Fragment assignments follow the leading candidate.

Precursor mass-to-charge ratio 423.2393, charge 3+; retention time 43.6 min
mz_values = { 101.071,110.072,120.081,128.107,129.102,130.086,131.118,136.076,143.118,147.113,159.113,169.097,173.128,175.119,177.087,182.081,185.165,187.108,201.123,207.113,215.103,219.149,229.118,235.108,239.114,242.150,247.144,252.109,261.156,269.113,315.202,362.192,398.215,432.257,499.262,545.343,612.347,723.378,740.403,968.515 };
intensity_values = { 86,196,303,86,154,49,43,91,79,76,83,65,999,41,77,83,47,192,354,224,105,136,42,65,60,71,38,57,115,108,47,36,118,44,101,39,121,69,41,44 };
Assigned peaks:
147.113,y(1) +K
261.156,y(2) +N
398.215,y(3) +H
499.262,y(4) +T
612.347,y(5) +L
740.403,y(6) +Q
968.515,y(8) +DL
201.123,b(2) +SL
129.102,y(1)-H2O
130.086,y(1)-NH3
723.378,y(6)-NH3
362.192,y(6)-NH3 2+
173.128,a(2)
187.108,VD-CO internal
215.103,VD internal
229.118,DL internal
239.114,TH internal
242.150,LQ internal
252.109,HN internal
101.071,immonium Q
110.072,immonium H
Possible peptides: {"SLVDLQLTHNK": "firm, 99%"}
Formula: C55H94N16O18
Precursor mass error: +2.3 ppm
Matched intensity: 65%
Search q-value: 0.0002
Observed mass: 1266.696 Da
Residues the ladder does not order: S1-L2, D4-L5

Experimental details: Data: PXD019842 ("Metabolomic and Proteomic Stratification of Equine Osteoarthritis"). Biological source: Equus caballus. Digestion: trypsin. MS used: Q Exactive.